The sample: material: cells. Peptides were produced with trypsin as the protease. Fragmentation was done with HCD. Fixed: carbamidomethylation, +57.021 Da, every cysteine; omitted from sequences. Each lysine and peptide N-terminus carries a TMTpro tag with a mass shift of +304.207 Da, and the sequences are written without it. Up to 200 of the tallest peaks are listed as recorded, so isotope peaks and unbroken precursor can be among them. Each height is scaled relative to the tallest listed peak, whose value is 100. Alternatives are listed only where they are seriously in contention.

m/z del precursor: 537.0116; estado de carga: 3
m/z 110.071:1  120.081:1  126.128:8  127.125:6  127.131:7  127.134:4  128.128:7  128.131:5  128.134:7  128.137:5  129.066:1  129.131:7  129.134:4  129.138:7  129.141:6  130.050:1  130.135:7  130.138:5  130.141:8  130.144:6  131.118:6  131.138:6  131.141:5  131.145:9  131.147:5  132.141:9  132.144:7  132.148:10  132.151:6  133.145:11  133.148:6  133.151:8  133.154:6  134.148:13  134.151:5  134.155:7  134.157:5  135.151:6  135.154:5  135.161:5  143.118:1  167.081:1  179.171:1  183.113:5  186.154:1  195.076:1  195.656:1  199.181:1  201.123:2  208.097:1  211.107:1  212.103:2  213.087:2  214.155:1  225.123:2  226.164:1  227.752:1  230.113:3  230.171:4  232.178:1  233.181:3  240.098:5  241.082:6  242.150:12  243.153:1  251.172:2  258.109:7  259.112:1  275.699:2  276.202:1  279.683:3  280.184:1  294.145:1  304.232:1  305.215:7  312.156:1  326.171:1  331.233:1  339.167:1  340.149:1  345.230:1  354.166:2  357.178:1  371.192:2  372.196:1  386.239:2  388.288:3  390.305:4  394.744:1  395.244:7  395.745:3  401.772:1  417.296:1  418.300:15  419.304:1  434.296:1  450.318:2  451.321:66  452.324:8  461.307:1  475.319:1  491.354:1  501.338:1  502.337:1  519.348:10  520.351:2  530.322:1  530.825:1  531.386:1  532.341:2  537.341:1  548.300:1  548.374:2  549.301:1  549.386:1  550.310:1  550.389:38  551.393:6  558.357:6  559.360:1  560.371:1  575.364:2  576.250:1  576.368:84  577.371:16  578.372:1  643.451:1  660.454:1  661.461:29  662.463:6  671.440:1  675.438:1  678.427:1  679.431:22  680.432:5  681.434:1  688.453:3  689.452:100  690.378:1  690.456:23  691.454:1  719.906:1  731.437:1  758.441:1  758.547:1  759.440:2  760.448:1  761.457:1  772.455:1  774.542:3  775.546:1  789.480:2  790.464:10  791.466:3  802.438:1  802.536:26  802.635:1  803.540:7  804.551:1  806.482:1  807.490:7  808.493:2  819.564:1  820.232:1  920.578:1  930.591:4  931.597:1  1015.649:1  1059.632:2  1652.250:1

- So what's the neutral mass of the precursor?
  Neutral mass: 1608.013 Da; formula: (m/z − 1.00728) × 3.

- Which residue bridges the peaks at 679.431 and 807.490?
  The gap equals 128.059 and corresponds to glutamine (Q), which has a residue mass of 128.059.

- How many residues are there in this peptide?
  Number of residues: 9.

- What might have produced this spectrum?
  LTGILQEVK 0.99

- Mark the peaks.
  689.452 = b4, 576.368 = b3, 451.321 = y1, 550.389 = y2, 661.461 = a4, 802.536 = b5, 690.456 = b4 isotope, 679.431 = y3, 577.371 = b3 isotope, 418.300 = b1, 134.148 = tag reporter, 242.150 = int LQ, 133.145 = tag reporter, 790.464 = y4-NH3, 519.348 = b2, 132.148 = tag reporter, 131.145 = tag reporter, 132.141 = tag reporter, 133.151 = tag reporter, 130.141 = tag reporter, 126.128 = tag reporter, 452.324 = y1 isotope, 128.134 = tag reporter, 130.135 = tag reporter, 258.109 = int QE, 305.215 = whole tag, 132.144 = tag reporter, 395.244 = y4-H2O 2+, 807.490 = y4, 128.128 = tag reporter, 127.131 = tag reporter, 803.540 = b5 isotope, 129.138 = tag reporter, 129.131 = tag reporter, 134.155 = tag reporter, 551.393 = y2 isotope, 662.463 = a4 isotope, 130.144 = tag reporter, 135.151 = tag reporter, 133.154 = tag reporter, 132.151 = tag reporter, 558.357 = b3-H2O, 131.138 = tag reporter, 133.148 = tag reporter, 129.141 = tag reporter, 127.125 = tag reporter, 135.154 = tag reporter, 135.161 = tag reporter, 128.137 = tag reporter, 131.147 = tag reporter, 130.138 = tag reporter, 131.141 = tag reporter, 134.157 = tag reporter, 240.098 = int QE-H2O, 680.432 = y3 isotope, 134.151 = tag reporter, 128.131 = tag reporter, 127.134 = tag reporter, 129.134 = tag reporter, 930.591 = b6, 390.305 = a1, 230.113 = int QE-CO, 774.542 = a5, 791.466 = y4-NH3 isotope, 395.745 = y4-H2O 2+ isotope, 371.192 = int LQE, 789.480 = y4-H2O, 275.699 = y2 2+, 548.374 = a3, 808.493 = y4 isotope, 1059.632 = b7, 520.351 = b2 isotope, 671.440 = b4-H2O, 434.296 = y1-NH3, 259.112 = int QE isotope, 419.304 = b1 isotope, 691.454 = b4 2nd isotope, 339.167 = int QEV-H2O, 559.360 = b3-H2O isotope, 501.338 = b2-H2O, 578.372 = b3 2nd isotope, 920.578 = y5, 226.164 = y1 2+, 931.597 = b6 isotope, 243.153 = int LQ isotope, 357.178 = int QEV, 214.155 = int LQ-CO, 372.196 = int LQE isotope, 775.546 = a5 isotope, 1015.649 = y6-H2O, 681.434 = y3 2nd isotope, 276.202 = y2 2+ isotope, 491.354 = a2

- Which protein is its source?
  Kinesin-like protein KIF1C (KIF1C, O43896), residues 840 to 848.

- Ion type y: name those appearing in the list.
  y1, y2, y3, y4 and y5.

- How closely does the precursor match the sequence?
  From the calculated m/z, 537.0109, an error of +1.4 ppm follows.